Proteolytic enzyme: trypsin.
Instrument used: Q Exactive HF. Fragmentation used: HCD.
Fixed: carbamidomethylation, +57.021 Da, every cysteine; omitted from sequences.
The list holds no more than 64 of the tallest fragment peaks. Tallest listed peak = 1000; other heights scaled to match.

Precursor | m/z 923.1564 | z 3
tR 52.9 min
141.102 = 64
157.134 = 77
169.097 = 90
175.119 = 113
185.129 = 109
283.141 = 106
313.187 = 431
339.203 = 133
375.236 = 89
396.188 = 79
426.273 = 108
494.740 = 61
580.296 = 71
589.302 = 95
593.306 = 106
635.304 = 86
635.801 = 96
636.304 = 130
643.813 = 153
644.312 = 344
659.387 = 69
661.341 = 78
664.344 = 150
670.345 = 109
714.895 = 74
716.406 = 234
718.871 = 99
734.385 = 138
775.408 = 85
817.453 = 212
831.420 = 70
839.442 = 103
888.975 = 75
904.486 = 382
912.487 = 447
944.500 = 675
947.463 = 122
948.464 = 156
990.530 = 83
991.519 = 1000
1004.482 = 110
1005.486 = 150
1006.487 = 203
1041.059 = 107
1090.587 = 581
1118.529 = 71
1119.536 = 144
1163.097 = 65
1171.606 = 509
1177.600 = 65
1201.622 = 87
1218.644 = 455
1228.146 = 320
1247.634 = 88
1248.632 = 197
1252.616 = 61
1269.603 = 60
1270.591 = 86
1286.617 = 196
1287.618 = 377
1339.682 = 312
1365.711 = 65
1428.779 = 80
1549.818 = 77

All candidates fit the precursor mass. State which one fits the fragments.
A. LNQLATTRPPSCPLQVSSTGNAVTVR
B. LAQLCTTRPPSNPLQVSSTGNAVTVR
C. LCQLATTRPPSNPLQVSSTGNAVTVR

The answer is LAQLCTTRPPSNPLQVSSTGNAVTVR, option B. Matched b and y ions stand at 19 for A, 28 for B and 23 for C.

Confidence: 99%
Annotation: a(2) (157.134); y(1) (175.119); b(2) (185.129); b(3) (313.187); PLQ internal (339.203); y(3) (375.236); PPSN internal (396.188); b(4) (426.273); y(6) (659.387); b(12)-18^2 (661.341); b(12)^2 (670.345); y(14)^2 (714.895); y(7) (716.406); b(13)^2 (718.871); b(14)^2 (775.408); y(8) (817.453); b(15)^2 (839.442); b(16)^2 (888.975); y(9) (904.486); y(18)^2 (912.487); b(8) (944.500); y(19)^2 (990.530); y(10) (991.519); y(20)^2 (1041.059); y(11) (1090.587); y(22)^2 (1171.606); y(12)-17 (1201.622); y(12) (1218.644); y(23)^2 (1228.146); b(24)^2 (1247.634); b(12) (1339.682); y(14) (1428.779); b(14) (1549.818)